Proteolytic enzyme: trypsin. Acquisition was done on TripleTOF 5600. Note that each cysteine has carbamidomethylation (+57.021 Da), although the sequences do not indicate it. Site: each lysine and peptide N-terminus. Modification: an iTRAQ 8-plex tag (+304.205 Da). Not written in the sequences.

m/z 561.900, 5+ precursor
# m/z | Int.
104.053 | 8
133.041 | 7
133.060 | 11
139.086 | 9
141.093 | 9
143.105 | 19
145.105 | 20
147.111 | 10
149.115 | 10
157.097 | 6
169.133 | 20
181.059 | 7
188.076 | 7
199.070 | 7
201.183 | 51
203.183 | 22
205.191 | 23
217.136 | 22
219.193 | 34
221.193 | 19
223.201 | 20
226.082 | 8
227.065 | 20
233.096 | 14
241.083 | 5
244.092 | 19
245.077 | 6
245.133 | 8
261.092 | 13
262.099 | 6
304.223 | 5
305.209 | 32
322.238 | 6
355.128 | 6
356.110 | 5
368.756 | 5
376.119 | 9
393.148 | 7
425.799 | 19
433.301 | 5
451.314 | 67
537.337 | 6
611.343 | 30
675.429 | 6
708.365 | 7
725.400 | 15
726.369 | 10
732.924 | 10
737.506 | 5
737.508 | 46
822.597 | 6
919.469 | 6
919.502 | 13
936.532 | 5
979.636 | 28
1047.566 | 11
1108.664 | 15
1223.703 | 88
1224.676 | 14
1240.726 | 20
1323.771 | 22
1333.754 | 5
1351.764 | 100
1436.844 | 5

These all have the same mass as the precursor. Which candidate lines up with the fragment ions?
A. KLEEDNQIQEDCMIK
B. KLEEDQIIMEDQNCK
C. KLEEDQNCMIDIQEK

B, sequence KLEEDQIIMEDQNCK. b and y ions matched in the spectrum: 6 for A, 11 for B and 8 for C.

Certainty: 0.99
Fragment matches: M immonium = 104.05 | C(cam) immonium = 133.04 | internal-ED-H2O = 227.07 | internal-DQ = 244.09 | internal-ED = 245.08 | intact tag = 305.21 | b2²⁺ = 425.80 | y1-H2O = 433.30 | y1 = 451.31 | y2 = 611.34 | y3-NH3 = 708.37 | y3 = 725.40 | b7²⁺ = 732.92 | b1 = 737.51 | a2 = 822.60 | b10²⁺ = 919.50 | b3 = 979.64 | b4 = 1108.66 | b5 = 1223.70 | a6 = 1323.77 | b6-H2O = 1333.75 | b6 = 1351.76